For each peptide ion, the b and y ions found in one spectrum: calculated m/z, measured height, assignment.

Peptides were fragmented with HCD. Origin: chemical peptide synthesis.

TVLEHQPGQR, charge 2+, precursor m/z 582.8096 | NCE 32
[175.119, 8] <y1>
[201.123, 54] <b2>
[303.178, 2] <y2>
[314.207, 13] <b3>
[360.199, 4] <y3>
[361.688, 38] <y6++>
[426.210, 12] <y7++>
[443.250, 5] <b4>
[457.252, 100] <y4>
[482.752, 64] <y8++>
[532.286, 12] <y9++>
[580.309, 12] <b5>
[585.310, 41] <y5>
[708.367, 19] <b6>
[722.369, 60] <y6>
[851.412, 41] <y7>
[964.496, 53] <y8>
[990.500, 1] <b9>

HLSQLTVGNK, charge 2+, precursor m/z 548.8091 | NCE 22
[147.113, 6] <y1>
[251.150, 75] <b2>
[261.156, 4] <y2>
[318.177, 12] <y3>
[338.182, 4] <b3>
[417.246, 6] <y4>
[418.735, 2] <b8++>
[466.241, 3] <b4>
[518.293, 6] <y5>
[579.325, 6] <b5>
[631.377, 4] <y6>
[680.373, 7] <b6>
[759.436, 6] <y7>
[779.441, 11] <b7>
[836.462, 6] <b8>
[846.468, 100] <y8>
[950.505, 5] <b9>
[959.552, 24] <y9>

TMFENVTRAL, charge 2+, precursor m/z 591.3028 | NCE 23
[132.102, 8] <y1>
[203.139, 10] <y2>
[233.095, 46] <b2>
[359.240, 9] <y3>
[380.164, 11] <b3>
[460.288, 36] <y4>
[475.259, 36] <y8++>
[490.237, 21] <b8++>
[509.206, 9] <b4>
[525.755, 21] <b9++>
[540.779, 8] <y9++>
[559.356, 14] <y5>
[673.399, 36] <y6>
[722.318, 8] <b6>
[802.442, 38] <y7>
[949.510, 100] <y8>
[979.467, 14] <b8>

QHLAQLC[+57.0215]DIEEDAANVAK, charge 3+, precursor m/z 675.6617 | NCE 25
[147.113, 8] <y1>
[218.150, 14] <y2>
[266.125, 4] <b2>
[289.656, 3] <b5++>
[317.218, 6] <y3>
[344.685, 1] <y7++>
[346.198, 10] <b6++>
[379.209, 5] <b3>
[409.206, 1] <y8++>
[426.213, 6] <b7++>
[431.261, 16] <y4>
[450.246, 8] <b4>
[473.727, 6] <y9++>
[483.727, 68] <b8++>
[502.298, 24] <y5>
[530.269, 7] <y10++>
[540.269, 13] <b9++>
[573.336, 22] <y6>
[578.305, 28] <b5>
[587.783, 1] <y11++>
[604.790, 14] <b10++>
[667.798, 6] <y12++>
[669.311, 6] <b11++>
[688.362, 50] <y7>
[691.389, 37] <b6>
[724.340, 2] <y13++>
[726.825, 8] <b12++>
[762.343, 3] <b13++>
[797.862, 2] <b14++>
[817.405, 75] <y8>
[851.419, 13] <b7>
[854.883, 3] <b15++>
[904.418, 3] <b16++>
[946.448, 100] <y9>
[966.446, 54] <b8>
[1059.532, 13] <y10>
[1079.530, 15] <b9>
[1174.559, 19] <y11>
[1208.573, 4] <b10>
[1334.589, 4] <y12>

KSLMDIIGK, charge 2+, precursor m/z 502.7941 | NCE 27
[147.113, 12] <y1>
[204.134, 42] <y2>
[216.134, 6] <b2>
[317.218, 14] <y3>
[329.218, 3] <b3>
[401.231, 1] <b7++>
[430.302, 15] <y4>
[460.259, 3] <b4>
[545.329, 11] <y5>
[575.286, 12] <b5>
[676.370, 18] <y6>
[688.370, 23] <b6>
[789.454, 33] <y7>
[801.454, 22] <b7>
[858.475, 18] <b8>
[876.486, 100] <y8>

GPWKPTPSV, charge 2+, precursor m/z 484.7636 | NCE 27
[118.086, 32] <y1>
[155.081, 48] <b2>
[205.118, 9] <y2>
[283.658, 2] <b5++>
[302.171, 100] <y3>
[334.182, 5] <b6++>
[341.161, 40] <b3>
[382.708, 27] <b7++>
[403.219, 6] <y4>
[407.727, 4] <y7++>
[426.224, 44] <b8++>
[456.253, 41] <y8++>
[469.256, 22] <b4>
[500.271, 34] <y5>
[566.309, 6] <b5>
[628.366, 45] <y6>
[667.356, 92] <b6>
[764.409, 1] <b7>
[814.446, 71] <y7>
[851.441, 46] <b8>

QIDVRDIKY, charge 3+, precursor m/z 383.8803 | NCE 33
[182.081, 100] <y1>
[310.176, 36] <y2>
[347.698, 7] <y5++>
[397.232, 28] <y6++>
[420.732, 7] <b7++>
[423.260, 9] <y3>
[454.745, 26] <y7++>
[484.780, 21] <b8++>
[538.287, 3] <y4>
[694.388, 3] <y5>
[793.457, 3] <y6>
[908.484, 3] <y7>

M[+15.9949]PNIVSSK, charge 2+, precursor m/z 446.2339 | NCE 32
[147.113, 39] <y1>
[234.145, 31] <y2>
[245.095, 13] <b2>
[321.177, 100] <y3>
[359.138, 4] <b3>
[372.716, 32] <y7++>
[420.245, 51] <y4>
[472.222, 6] <b4>
[533.329, 23] <y5>
[571.291, 4] <b5>
[647.372, 34] <y6>
[744.425, 51] <y7>

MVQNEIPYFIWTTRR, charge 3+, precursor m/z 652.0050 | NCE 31
[175.119, 8] <y1>
[231.116, 17] <b2>
[359.175, 7] <b3>
[473.218, 2] <b4>
[490.277, 2] <y7++>
[571.809, 1] <y8++>
[602.260, 2] <b5>
[620.335, 100] <y9++>
[676.877, 43] <y10++>
[719.395, 1] <y5>
[741.399, 28] <y11++>
[798.420, 84] <y12++>
[862.449, 87] <y13++>
[911.984, 15] <y14++>
[1239.663, 4] <y9>

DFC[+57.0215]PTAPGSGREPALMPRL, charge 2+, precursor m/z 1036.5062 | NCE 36
[263.103, 13] <b2>
[385.256, 20] <y3>
[423.133, 37] <b3>
[516.296, 8] <y4>
[541.811, 2] <y9++>
[621.234, 3] <b5>
[629.380, 3] <y5>
[690.874, 14] <y13++>
[692.271, 4] <b6>
[726.393, 12] <y14++>
[797.470, 49] <y7>
[825.443, 22] <y16++>
[905.459, 10] <y17++>
[926.513, 7] <y8>
[970.959, 11] <b18++>
[978.993, 100] <y18++>
[1146.500, 3] <b11>
[1226.667, 2] <y11>
[1275.542, 8] <b12>
[1380.742, 3] <y13>